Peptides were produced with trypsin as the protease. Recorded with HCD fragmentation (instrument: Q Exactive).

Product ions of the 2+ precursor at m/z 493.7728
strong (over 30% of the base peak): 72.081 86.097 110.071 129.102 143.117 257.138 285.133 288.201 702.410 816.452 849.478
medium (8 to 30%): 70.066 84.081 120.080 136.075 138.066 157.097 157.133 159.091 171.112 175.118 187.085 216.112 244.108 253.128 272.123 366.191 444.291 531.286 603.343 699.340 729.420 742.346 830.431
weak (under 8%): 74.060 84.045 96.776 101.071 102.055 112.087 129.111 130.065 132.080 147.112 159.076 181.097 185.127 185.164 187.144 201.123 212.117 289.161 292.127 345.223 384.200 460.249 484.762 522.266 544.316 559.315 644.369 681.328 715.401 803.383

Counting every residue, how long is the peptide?
8 residues in total.

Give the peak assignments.
175.118 y1 +R
288.201 y2 +L
603.343 y5 +SLD
702.410 y6 +V
849.478 y7 +F
285.133 b2 +HF
384.200 b3 +V
699.340 b6 +SLD
366.191 b3-H2O
681.328 b6-H2O
257.138 a2
484.762 p-H2O^2+
201.123 int SL
72.081 imm. V
86.097 imm. L/I
110.071 imm. H
112.087 imm. R-NH3
120.080 imm. F
129.111 imm. R

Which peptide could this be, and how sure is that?
#1 HFVSLDLR [very strong]

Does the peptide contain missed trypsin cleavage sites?
Missed cleavages: none.